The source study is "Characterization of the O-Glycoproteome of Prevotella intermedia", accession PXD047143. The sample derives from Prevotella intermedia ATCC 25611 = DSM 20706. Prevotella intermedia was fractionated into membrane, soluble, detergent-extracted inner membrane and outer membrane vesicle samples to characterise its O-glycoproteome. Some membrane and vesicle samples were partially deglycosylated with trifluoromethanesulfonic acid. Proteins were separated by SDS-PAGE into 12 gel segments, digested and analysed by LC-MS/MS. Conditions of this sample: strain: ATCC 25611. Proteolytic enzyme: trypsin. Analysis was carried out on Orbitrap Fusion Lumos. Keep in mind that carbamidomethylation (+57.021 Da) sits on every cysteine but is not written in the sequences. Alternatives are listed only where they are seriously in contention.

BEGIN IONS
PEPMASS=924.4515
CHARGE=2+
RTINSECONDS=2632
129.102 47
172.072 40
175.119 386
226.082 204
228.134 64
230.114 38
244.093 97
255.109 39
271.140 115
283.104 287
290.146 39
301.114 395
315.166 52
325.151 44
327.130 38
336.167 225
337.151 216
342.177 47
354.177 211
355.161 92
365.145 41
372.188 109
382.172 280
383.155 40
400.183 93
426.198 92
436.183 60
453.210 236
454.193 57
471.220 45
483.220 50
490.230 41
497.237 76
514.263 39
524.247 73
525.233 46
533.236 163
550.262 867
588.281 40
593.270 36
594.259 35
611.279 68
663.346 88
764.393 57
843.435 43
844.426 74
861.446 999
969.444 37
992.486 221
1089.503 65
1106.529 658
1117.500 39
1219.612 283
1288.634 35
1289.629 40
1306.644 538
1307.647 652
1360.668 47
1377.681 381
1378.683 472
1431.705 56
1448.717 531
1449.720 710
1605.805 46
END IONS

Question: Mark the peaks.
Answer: y1 at 175.119; y2 at 290.146; y3 at 453.210; y4 at 550.262; y5 at 663.346; y6 at 764.393; y7 at 861.446; y8 at 992.486; y9 at 1106.529; y10 at 1219.612; y11 at 1306.644; y12 at 1377.681; y13 at 1448.717; b2 at 244.093; b3 at 301.114; b4 at 400.183; b5 at 471.220; y3-NH3 at 436.183; y4-NH3 at 533.236; y7-H2O at 843.435; y7-NH3 at 844.426; y9-NH3 at 1089.503; y11-H2O at 1288.634; y11-NH3 at 1289.629; y12-NH3 at 1360.668; y13-NH3 at 1431.705; b2-H2O at 226.082; b3-H2O at 283.104; b4-H2O at 382.172; b4-NH3 at 383.155; b5-NH3 at 454.193; b6-H2O at 524.247; b6-NH3 at 525.233; b7-H2O at 611.279; b10-H2O at 969.444; a4 at 372.188; internal NG at 172.072; internal IN at 228.134; internal AAS at 230.114; internal NGV at 271.140; internal SIN at 315.166; internal NGVA at 342.177; y11+i at 1307.647; y12+i at 1378.683; y13+i at 1449.720

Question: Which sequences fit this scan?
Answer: ENGVAASINMPTLPYDR
Probability correct: 99%

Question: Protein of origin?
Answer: Lipocalin-like domain-containing protein (CTI18_00555, A0A2G8I8T2), residues 60 to 76.

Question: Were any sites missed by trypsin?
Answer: None were missed.

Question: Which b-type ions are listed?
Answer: b2, b3, b4 and b5.